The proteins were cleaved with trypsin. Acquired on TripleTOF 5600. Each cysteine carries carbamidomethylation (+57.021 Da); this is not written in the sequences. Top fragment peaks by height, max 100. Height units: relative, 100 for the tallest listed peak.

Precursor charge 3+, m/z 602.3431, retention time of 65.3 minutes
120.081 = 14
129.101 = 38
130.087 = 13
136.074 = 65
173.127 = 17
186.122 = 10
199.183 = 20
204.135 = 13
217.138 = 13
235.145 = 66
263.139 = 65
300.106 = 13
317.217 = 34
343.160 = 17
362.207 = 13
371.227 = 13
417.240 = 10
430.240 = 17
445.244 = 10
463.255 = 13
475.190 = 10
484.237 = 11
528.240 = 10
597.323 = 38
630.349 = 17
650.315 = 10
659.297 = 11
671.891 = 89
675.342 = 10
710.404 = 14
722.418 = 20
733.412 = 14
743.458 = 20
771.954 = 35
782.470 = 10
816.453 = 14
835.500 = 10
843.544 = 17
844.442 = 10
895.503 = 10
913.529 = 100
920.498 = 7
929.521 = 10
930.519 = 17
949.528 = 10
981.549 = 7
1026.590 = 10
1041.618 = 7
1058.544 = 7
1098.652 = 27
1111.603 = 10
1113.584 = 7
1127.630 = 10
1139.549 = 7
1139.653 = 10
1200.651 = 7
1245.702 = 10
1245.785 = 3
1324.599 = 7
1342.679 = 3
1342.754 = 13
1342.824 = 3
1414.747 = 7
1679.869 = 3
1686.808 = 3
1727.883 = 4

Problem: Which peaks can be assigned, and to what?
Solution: 120.081 -> F immonium, 129.101 -> y1-H2O, 130.087 -> y1-NH3, 136.074 -> Y immonium, 186.122 -> y2-H2O, 204.135 -> y2, 235.145 -> a2, 263.139 -> b2, 317.217 -> y3, 362.207 -> b3, 445.244 -> b4-H2O, 463.255 -> b4, 484.237 -> internal PSDAL, 597.323 -> internal PSDALI, 671.891 -> y13 2+, 722.418 -> y14 2+, 771.954 -> y15 2+, 913.529 -> y9, 1041.618 -> y10, 1098.652 -> y11, 1245.702 -> y12, 1342.754 -> y13

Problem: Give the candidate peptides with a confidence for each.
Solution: YVVTPFGKPSDALILGK (99%)